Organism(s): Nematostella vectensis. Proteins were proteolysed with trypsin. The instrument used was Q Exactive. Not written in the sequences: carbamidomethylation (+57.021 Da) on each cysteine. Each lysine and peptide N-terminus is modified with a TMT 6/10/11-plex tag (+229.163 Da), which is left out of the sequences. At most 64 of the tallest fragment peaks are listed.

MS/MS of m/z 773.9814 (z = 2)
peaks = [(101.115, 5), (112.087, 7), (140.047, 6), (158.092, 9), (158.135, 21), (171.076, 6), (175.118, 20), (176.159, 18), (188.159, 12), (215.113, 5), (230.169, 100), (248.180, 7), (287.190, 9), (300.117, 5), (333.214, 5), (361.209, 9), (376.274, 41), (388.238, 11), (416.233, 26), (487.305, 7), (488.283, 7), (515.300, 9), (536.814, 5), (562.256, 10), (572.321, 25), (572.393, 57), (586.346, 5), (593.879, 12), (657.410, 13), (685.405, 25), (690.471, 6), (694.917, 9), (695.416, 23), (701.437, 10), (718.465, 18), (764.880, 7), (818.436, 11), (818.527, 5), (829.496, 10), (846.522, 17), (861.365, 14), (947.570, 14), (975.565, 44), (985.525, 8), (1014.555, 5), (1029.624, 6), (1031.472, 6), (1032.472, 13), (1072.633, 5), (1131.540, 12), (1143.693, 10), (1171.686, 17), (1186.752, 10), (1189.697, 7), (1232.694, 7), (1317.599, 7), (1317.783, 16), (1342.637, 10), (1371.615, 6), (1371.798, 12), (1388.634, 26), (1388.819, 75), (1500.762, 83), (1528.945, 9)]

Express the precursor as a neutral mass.
By the relation M = (m/z − 1.00728) × 2, M is 1545.948 Da.

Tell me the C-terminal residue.
That is lysine (K).

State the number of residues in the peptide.
Its length is 7 residues.

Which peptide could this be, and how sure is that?
MKQEPVK [almost certain]

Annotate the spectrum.
230.17 = intact tag | 572.39 = y3+ | 975.57 = b4+ | 376.27 = y1+ | 718.47 = b2+ | 1171.69 = b6+ | 846.52 = b3+ | 947.57 = a4+ | 593.88 = y6++ | 829.50 = y5+ | 1143.69 = a6+ | 701.44 = y4+ | 1186.75 = y6+ | 361.21 = b1+ | 488.28 = b4++ | 690.47 = a2+ | 586.35 = b6++ | 333.21 = a1+ | 818.53 = a3+ | 536.81 = b5++

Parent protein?
Uncharacterized protein (NEMVEDRAFT_v1g243859, A7S9Y5), residues 134 to 140.